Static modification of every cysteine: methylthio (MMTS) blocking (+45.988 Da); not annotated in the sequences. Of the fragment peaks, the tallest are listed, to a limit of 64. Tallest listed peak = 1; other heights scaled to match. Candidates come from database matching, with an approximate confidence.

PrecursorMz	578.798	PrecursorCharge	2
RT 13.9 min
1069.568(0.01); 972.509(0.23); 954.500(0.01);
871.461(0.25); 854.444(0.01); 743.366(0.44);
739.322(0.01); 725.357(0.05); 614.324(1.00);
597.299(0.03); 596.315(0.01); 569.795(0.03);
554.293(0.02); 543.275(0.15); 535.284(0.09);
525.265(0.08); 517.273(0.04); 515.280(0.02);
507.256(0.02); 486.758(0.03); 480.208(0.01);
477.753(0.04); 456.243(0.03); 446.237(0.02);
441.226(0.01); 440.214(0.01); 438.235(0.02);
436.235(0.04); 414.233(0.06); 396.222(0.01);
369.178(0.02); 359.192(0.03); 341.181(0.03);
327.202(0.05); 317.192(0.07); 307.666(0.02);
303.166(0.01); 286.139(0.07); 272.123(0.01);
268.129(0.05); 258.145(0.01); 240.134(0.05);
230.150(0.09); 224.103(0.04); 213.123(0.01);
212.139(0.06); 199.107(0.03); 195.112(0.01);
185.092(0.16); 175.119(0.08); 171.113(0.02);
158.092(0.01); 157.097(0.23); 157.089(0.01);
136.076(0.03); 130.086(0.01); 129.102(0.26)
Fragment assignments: [(175.12, "y1 +R"), (317.19, "y3 +AA"), (446.24, "y4 +E"), (517.27, "y5 +A"), (614.32, "y6 +P"), (307.67, "y6(2+)"), (743.37, "y7 +E"), (871.46, "y8 +K"), (436.24, "y8(2+)"), (972.51, "y9 +T"), (486.76, "y9(2+)"), (1069.57, "y10 +P"), (535.28, "y10(2+)"), (185.09, "b2 +SP"), (286.14, "b3 +T"), (414.23, "b4 +K"), (543.28, "b5 +E"), (158.09, "y1-NH3"), (596.32, "y6-H2O"), (597.30, "y6-NH3"), (725.36, "y7-H2O"), (954.50, "y9-H2O"), (477.75, "y9-H2O(2+)"), (268.13, "b3-H2O"), (396.22, "b4-H2O"), (525.27, "b5-H2O"), (157.10, "a2"), (258.15, "a3"), (515.28, "a5"), (569.80, "parent-H2O(2+)"), (171.11, "int PT-CO"), (199.11, "int PT"), (212.14, "int TK-H2O"), (230.15, "int TK"), (272.12, "int AEA"), (327.20, "int PTK"), (341.18, "int TKE-H2O"), (359.19, "int TKE"), (369.18, "int PAEA"), (440.21, "int PAEAA"), (456.24, "int PTKE")]
Match: SPTKEPAEAAR
Estimated confidence: near certain, 99%
Alternative assignments: n/a
Mods: none
Elemental formula: C48H81N15O18
Cleavages seen: 9 of 10
Precursor neutral mass: 1155.581 Da
Residues whose order the peaks leave open: none

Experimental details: Source organism: Marchantia polymorpha. The proteins underwent trypsin digestion. Acquisition details: instrument Orbitrap Exploris 480, fragmentation HCD.